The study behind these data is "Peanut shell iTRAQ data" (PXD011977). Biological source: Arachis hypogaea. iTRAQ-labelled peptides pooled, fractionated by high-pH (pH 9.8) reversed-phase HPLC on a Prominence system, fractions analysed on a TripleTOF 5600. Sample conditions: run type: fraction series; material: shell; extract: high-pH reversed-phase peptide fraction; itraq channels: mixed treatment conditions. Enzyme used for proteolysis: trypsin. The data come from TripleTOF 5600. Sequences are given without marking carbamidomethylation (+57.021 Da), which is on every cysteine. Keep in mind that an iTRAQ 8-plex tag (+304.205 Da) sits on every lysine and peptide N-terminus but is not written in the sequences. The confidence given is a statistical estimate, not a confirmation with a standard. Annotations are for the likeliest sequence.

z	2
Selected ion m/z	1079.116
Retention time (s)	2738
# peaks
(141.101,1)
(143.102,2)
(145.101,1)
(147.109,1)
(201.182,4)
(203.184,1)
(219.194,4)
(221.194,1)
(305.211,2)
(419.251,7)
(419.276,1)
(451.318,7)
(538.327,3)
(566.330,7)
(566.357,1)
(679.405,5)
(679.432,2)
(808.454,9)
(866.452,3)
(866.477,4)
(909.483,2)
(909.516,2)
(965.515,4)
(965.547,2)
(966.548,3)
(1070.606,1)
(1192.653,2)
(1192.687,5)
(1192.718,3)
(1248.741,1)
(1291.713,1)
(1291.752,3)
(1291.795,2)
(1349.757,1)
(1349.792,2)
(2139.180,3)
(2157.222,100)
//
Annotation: 305.211 -> intact tag; 419.251 -> b1; 451.318 -> y1; 538.327 -> a2; 566.330 -> b2; 679.405 -> b3; 808.454 -> b4; 866.477 -> y5; 909.483 -> b5; 965.547 -> y6; 1070.606 -> prec-NH3++; 1192.687 -> b8; 1248.741 -> y9; 1291.752 -> b9; 1349.757 -> y10; 2157.222 -> prec
Suggested sequence: NFLETGLIVGGWDK (high, 99%)
PTMs: only the fixed ones
Chemical formula: C86[13C]14H157N23[15N]2O27
Calculated mass: 2156.2091 Da
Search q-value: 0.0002
Measured neutral mass: 2156.217 Da
Order not fixed by the main ion series: G6-I8, G10-D13